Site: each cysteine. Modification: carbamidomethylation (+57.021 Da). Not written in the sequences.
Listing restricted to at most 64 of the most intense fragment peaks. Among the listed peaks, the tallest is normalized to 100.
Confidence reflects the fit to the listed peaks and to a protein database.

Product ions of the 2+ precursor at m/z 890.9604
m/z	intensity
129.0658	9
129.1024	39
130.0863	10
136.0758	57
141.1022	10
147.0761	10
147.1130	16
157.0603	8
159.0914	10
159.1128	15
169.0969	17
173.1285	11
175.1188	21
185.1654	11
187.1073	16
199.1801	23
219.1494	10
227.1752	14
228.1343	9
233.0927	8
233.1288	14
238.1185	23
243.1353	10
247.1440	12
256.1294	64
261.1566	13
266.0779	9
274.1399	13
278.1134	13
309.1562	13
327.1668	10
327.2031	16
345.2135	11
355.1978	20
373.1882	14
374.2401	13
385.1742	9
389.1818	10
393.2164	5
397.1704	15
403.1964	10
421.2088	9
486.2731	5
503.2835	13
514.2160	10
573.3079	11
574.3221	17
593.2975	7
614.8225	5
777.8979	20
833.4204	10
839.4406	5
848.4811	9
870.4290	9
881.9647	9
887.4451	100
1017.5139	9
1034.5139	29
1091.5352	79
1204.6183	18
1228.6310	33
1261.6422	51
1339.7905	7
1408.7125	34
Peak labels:
ion	m/z
y1-H2O	129.1024
y1-NH3	130.0863
y1	147.1130
a2	159.1128
b2-H2O	169.0969
b2	187.1073
VF-CO internal	219.1494
LN internal	228.1343
EL internal	243.1353
VF internal	247.1440
b3-H2O	256.1294
y2	261.1566
b3	274.1399
b4-H2O	355.1978
y3	374.2401
PSEA internal	385.1742
GFPS internal	389.1818
SSVF internal	421.2088
y4	503.2835
PSEAE internal	514.2160
y5	574.3221
y8-NH3	870.4290
precursor-H2O++	881.9647
y8	887.4451
y9	1034.5139
y10	1091.5352
y11	1204.6183
y12	1261.6422
y13	1408.7125
Best hit: VSSVFGLGFPSEAELNK (confidence 99%)
Modified residues: none; Theoretical neutral mass: 1779.9043 Da; Mass error: +1.1 ppm; Bonds covered: 13 of 16; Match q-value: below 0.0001; Organism: Nematostella vectensis; Residues the ladder does not order: V1-S2, P10-E12

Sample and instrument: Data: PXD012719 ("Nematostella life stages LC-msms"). The sample analysed here came from Nematostella vectensis. Cleavage enzyme: trypsin. Run on Q Exactive, fragmented with HCD.